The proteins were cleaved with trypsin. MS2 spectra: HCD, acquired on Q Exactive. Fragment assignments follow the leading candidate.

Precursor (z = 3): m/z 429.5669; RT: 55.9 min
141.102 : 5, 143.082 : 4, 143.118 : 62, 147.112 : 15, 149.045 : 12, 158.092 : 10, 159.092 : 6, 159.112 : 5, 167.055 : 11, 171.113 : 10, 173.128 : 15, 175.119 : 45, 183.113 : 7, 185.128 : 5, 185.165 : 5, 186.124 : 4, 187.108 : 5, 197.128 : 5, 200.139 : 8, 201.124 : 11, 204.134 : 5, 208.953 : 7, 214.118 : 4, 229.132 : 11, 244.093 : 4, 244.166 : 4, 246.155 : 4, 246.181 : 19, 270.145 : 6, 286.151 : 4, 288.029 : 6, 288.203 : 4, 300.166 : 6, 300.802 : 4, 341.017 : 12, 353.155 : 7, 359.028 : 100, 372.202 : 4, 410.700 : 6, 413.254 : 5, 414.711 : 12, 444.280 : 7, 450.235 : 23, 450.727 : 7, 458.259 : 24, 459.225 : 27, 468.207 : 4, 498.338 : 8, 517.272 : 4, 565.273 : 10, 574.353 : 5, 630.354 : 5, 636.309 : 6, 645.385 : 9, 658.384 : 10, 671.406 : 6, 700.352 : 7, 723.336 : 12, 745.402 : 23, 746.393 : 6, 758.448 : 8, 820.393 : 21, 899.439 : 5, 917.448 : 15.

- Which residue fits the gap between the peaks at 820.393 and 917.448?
  Between the peaks lies a gap of 97.055, matching proline (P), for which the residue mass is 97.053.

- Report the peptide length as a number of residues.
  12 residues.

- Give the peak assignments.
  175.12 is y1+ +R | 565.27 is y4+ +DFQ | 636.31 is y5+ +A | 723.34 is y6+ +S | 820.39 is y7+ +P | 410.70 is y7++ | 917.45 is y8+ +P | 459.23 is y8++ | 171.11 is b2+ +GI | 158.09 is y1-NH3+ | 286.15 is y2-NH3+ | 899.44 is y8-H2O+ | 143.12 is a2+ | 468.21 is int PPSAD

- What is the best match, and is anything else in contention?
  GIAKPPSADFQR, 0.99

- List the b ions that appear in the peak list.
  b2.

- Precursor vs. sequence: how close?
  m/z (calc) = 429.5666; error = +0.8 ppm.

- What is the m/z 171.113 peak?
  At m/z 171.113: b2+, corresponding to the first 2 residues (GI), charge 1+.

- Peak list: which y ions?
  y1, y4, y5, y6, y7 and y8.